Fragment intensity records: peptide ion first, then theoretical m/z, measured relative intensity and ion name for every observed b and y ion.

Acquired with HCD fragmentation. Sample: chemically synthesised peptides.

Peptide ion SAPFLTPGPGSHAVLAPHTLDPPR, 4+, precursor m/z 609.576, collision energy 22
159.076=1296 = b2
256.129=682 = b3
369.224=5806 = y3
403.198=590 = b4
466.751=301 = y8²⁺
484.251=288 = y4
516.282=1412 = b5
555.634=521 = y16³⁺
558.812=313 = y10²⁺
574.641=472 = y17³⁺
606.992=10000 = y18³⁺
608.346=586 = y11²⁺
610.807=817 = b13²⁺
617.329=1161 = b6
640.674=6895 = y19³⁺
643.864=352 = y12²⁺
678.369=2715 = y20³⁺
698.383=341 = y6
727.392=1993 = y21³⁺
754.395=455 = b23³⁺
759.743=3882 = y22³⁺
832.947=573 = y16²⁺
909.984=1039 = y18²⁺

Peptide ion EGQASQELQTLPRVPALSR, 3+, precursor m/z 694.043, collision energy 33
175.119=1903 = y1
187.071=1019 = b2
315.130=1562 = b3
448.277=1074 = y8²⁺
504.819=413 = y9²⁺
555.343=1172 = y10²⁺
619.372=1693 = y11²⁺
675.914=3435 = y12²⁺
740.436=3643 = y13²⁺
804.465=3733 = y14²⁺
847.981=10000 = y15²⁺
883.500=6719 = y16²⁺
947.529=480 = y17²⁺

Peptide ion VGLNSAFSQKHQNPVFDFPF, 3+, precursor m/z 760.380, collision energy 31
157.097=156 = b2
166.086=104 = y1
263.139=10000 = y2
270.181=152 = b3
384.224=269 = b4
410.207=451 = y3
471.256=138 = b5
542.293=162 = b6
585.307=96 = b11²⁺
649.336=101 = b12²⁺
689.362=172 = b7
706.357=743 = b13²⁺
754.884=275 = b14²⁺
771.371=32 = y6
776.394=35 = b8
804.418=682 = b15²⁺
869.423=167 = y14²⁺
877.952=433 = b16²⁺
904.452=127 = b9
935.466=3220 = b17²⁺
1009.000=1226 = b18²⁺
1297.665=140 = b12
1411.708=203 = b13

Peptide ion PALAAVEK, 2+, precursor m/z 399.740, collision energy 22
147.113=2322 = y1
169.097=6191 = b2
276.155=958 = y2
282.181=1898 = b3
353.218=773 = b4
375.224=397 = y3
424.255=1324 = b5
446.261=1016 = y4
517.298=3865 = y5
523.324=716 = b6
630.382=10000 = y6
652.366=772 = b7
701.419=7329 = y7

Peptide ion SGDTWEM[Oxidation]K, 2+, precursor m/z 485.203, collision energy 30
145.061=10000 = b2
147.113=8618 = y1
260.088=4990 = b3
294.148=2910 = y2
355.663=763 = y5²⁺
361.135=1726 = b4
423.191=1992 = y3
609.270=4548 = y4
710.318=5737 = y5
825.345=5981 = y6
882.366=5181 = y7

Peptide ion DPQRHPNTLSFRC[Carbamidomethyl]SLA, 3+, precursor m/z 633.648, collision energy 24
203.139=77 = y2
317.656=76 = b5²⁺
366.183=83 = b6²⁺
423.204=359 = b7²⁺
473.728=344 = b8²⁺
497.247=85 = b4
530.270=321 = b9²⁺
573.786=138 = b10²⁺
606.303=123 = y5
634.306=10000 = b5
753.371=155 = y6
779.899=108 = y13²⁺
840.403=794 = y7
843.928=155 = y14²⁺
905.444=134 = b15²⁺
953.487=133 = y8
1054.535=197 = y9
1168.578=108 = y10

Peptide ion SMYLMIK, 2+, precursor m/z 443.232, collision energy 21
147.113=415 = y1
219.080=2494 = b2
260.197=427 = y2
334.196=330 = y5²⁺
382.143=426 = b3
391.237=601 = y3
399.716=379 = y6²⁺
495.227=135 = b4
504.321=1295 = y4
626.268=128 = b5
667.385=10000 = y5
739.352=23 = b6
798.425=428 = y6

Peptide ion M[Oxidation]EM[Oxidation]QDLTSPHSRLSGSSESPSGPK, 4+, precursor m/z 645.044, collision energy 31
244.166=537 = y2
277.085=1214 = b2
301.187=595 = y3
424.121=640 = b3
485.272=763 = y5
504.918=1744 = y15³⁺
537.269=5332 = y16³⁺
566.280=1960 = y17³⁺
572.304=1458 = y6
597.266=685 = b16³⁺
599.962=766 = y18³⁺
637.657=1876 = y19³⁺
667.206=1782 = b5
675.999=1913 = y20³⁺
688.344=1483 = y14²⁺
701.346=763 = y7
718.686=931 = y21³⁺
756.874=1985 = y15²⁺
767.697=2161 = y22³⁺
788.378=462 = y8
805.400=10000 = y16²⁺
823.369=415 = b14²⁺
848.916=4370 = y17²⁺
875.411=457 = y9
899.440=3413 = y18²⁺
955.982=721 = y19²⁺
1013.495=1163 = y20²⁺
1077.525=419 = y21²⁺

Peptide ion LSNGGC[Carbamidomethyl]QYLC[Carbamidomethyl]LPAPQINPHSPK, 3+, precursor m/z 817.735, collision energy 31
147.113=1244 = y1
201.123=1735 = b2
244.166=2859 = y2
315.166=337 = b3
331.198=1509 = y3
429.209=296 = b5
460.751=431 = y8²⁺
468.257=458 = y4
509.277=9746 = y9²⁺
544.796=519 = y10²⁺
565.309=4312 = y5
593.322=3489 = y11²⁺
649.864=604 = y12²⁺
679.352=2212 = y6
717.298=1100 = b7
729.880=491 = y13²⁺
786.422=615 = y14²⁺
792.436=2042 = y7
867.953=376 = y15²⁺
880.362=2065 = b8
920.495=804 = y8
993.446=1407 = b9
1017.548=10000 = y9
1088.585=1429 = y10
1185.637=9341 = y11
1266.561=515 = b11
1298.722=898 = y12
1458.752=789 = y13

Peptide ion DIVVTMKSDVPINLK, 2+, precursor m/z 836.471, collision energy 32
147.113=5142 = y1
229.118=8701 = b2
260.197=3032 = y2
328.187=10000 = b3
374.240=2864 = y3
427.255=1903 = b4
487.324=268 = y4
507.303=876 = y9²⁺
528.303=2083 = b5
572.823=549 = y10²⁺
584.377=9751 = y5
623.347=1655 = y11²⁺
659.343=640 = b6
672.881=2472 = y12²⁺
683.445=2578 = y6
722.416=2051 = y13²⁺
798.472=1201 = y7
885.504=5220 = y8
989.497=2212 = b9
1013.599=4204 = y9
1088.566=2595 = b10
1144.639=2469 = y10
1245.687=4473 = y11
1344.755=1885 = y12
1412.745=250 = b13
1443.824=228 = y13

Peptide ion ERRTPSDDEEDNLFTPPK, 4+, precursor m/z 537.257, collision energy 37
147.113=1287 = y1
171.113=1199 = y3²⁺
221.637=97 = y4²⁺
243.133=124 = b6³⁺
244.166=3423 = y2
286.151=98 = b2
341.218=10000 = y3
364.196=167 = b6²⁺
421.709=2981 = b7²⁺
442.266=2871 = y4
479.223=5259 = b8²⁺
519.897=202 = b13³⁺
543.744=2458 = b9²⁺
589.334=1901 = y5
608.265=2239 = b10²⁺
665.779=7944 = b11²⁺
702.419=214 = y6
722.800=6880 = b12²⁺
779.342=657 = b13²⁺
842.411=137 = b7

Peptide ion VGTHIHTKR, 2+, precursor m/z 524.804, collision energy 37
157.097=934 = b2
175.119=8921 = y1
258.145=747 = b3
303.214=1075 = y2
327.706=690 = y5²⁺
395.204=2074 = b4
396.235=3555 = y6²⁺
404.262=1582 = y3
446.759=1234 = y7²⁺
475.270=3086 = y8²⁺
508.288=1544 = b5
541.320=10000 = y4
654.405=6953 = y5
791.464=1890 = y6
874.489=557 = b8
892.511=981 = y7
949.533=732 = y8

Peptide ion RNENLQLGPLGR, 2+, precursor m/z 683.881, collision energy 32
175.119=6528 = y1
232.140=1489 = y2
271.151=1340 = b2
378.193=1176 = b6²⁺
400.194=4167 = b3
434.735=533 = b7²⁺
442.277=1873 = y4
463.246=2155 = b8²⁺
499.299=4707 = y5
514.237=1648 = b4
612.383=3103 = y6
627.321=2576 = b5
740.441=2085 = y7
755.379=5630 = b6
853.525=1906 = y8
868.464=5933 = b7
925.485=9863 = b8
967.568=6914 = y9
1096.611=2852 = y10
1135.622=2417 = b10
1192.643=4998 = b11
1210.654=10000 = y11

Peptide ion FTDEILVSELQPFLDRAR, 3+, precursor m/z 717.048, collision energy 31
175.119=735 = y1
201.632=58 = y3²⁺
246.156=181 = y2
249.123=1702 = b2
364.150=1165 = b3
402.257=1267 = y3
437.748=558 = y7²⁺
493.193=1782 = b4
501.778=249 = y8²⁺
558.320=1005 = y9²⁺
606.277=695 = b5
622.841=641 = y10²⁺
666.357=4980 = y11²⁺
715.891=6484 = y12²⁺
719.361=251 = b6
772.433=10000 = y13²⁺
828.975=3730 = y14²⁺
874.489=714 = y7
893.497=2080 = y15²⁺
951.010=5337 = y16²⁺
952.494=1185 = b16²⁺
1001.534=1471 = y17²⁺
1002.548=1367 = y8